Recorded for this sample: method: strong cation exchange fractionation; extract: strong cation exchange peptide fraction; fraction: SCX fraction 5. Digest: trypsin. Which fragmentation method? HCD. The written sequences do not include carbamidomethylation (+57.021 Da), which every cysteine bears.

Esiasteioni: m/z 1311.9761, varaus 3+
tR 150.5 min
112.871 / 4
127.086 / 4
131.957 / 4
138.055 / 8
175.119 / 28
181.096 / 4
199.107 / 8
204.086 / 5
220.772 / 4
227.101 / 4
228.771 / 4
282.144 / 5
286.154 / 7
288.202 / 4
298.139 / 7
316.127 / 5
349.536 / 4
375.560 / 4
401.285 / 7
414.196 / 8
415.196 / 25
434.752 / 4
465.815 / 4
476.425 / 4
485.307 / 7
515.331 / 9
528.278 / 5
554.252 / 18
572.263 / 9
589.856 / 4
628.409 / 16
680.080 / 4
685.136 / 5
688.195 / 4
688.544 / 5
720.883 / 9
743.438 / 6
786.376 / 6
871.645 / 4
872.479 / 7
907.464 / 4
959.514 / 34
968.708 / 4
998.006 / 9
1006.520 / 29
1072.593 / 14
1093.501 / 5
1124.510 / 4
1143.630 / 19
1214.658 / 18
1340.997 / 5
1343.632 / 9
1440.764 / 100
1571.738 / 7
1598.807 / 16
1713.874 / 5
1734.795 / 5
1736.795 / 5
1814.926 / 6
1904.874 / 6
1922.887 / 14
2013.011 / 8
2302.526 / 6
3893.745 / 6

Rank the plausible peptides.
VWELGGCANKEVLDYSTPTTNGTPEAALSEDINLIR - very strong

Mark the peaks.
  175.119 y1
  181.096 internal-TP-H2O
  199.107 internal-TP
  227.101 internal-PE
  286.154 b2
  288.202 y2
  298.139 internal-PEA
  316.127 internal-WE
  401.285 y3
  414.196 internal-PTTN
  415.196 b3
  515.331 y4
  528.278 b4
  572.263 internal-PTTNGT
  628.409 y5
  720.883 y13^2
  743.438 y6
  786.376 b14^2
  872.479 y7
  907.464 y17^2
  959.514 y8
  998.006 y19-NH3^2
  1006.520 y19^2
  1072.593 y9
  1143.630 y10
  1214.658 y11
  1343.632 b12
  1440.764 y13
  1571.738 b14
  1734.795 b15
  1904.874 b17-H2O
  1922.887 b17

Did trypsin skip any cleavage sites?
Cleavage was missed after K10, for a total of 1.

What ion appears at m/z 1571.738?
Identity of m/z 1571.738: b14 - the first 14 residues (VWELGGCANKEVLD), charge 1+.

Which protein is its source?
Signal recognition particle receptor subunit alpha (SRPRA, P08240), residues 247 to 282.

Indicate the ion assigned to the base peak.
mz=1440.764; ion=y13; description=the last 13 residues (PEAALSEDINLIR), charge 1+